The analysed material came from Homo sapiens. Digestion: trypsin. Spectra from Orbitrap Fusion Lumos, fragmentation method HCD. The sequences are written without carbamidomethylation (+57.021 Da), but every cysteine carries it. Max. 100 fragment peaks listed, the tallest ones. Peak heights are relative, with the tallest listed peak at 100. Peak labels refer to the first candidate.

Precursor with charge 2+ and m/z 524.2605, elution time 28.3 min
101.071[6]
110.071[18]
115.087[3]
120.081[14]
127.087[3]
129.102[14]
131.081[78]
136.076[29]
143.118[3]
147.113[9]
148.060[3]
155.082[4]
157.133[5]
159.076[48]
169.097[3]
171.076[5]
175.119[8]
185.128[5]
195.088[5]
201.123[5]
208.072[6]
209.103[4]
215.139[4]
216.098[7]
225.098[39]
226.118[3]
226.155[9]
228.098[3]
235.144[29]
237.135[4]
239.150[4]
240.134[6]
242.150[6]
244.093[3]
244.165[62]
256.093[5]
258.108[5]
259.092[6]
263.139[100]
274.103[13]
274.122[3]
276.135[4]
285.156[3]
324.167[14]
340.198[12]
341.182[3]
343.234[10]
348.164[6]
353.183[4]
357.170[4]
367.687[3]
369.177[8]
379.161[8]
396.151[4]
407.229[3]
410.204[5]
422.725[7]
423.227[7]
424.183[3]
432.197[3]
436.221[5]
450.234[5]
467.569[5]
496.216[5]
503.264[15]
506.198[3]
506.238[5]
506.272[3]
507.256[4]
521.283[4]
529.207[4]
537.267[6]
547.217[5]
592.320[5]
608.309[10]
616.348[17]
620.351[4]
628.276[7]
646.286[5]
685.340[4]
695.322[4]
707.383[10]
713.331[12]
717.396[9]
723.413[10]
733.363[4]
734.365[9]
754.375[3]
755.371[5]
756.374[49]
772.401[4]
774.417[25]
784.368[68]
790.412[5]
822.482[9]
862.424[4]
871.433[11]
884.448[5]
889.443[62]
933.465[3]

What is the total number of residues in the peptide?
10 residues in total.

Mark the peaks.
129.102 (y1-18), 131.081 (a2), 147.113 (y1), 159.076 (b2), 226.155 (y2-18), 244.093 (internal-ADG), 244.165 (y2), 256.093 (b3-18), 274.103 (b3), 343.234 (y3), 436.221 (y8-18^2), 503.264 (y4), 616.348 (y5), 717.396 (y6), 774.417 (y7), 871.433 (y8-18), 889.443 (y8)

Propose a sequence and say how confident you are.
SADGTLCVPK - 0.99

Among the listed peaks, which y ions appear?
y1, y2, y3, y4, y5, y6, y7 and y8.

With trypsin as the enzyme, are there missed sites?
No missed sites.

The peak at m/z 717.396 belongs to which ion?
The peak at m/z 717.396 is assigned to y6, which represents the last 6 residues (TLCVPK), charge 1+.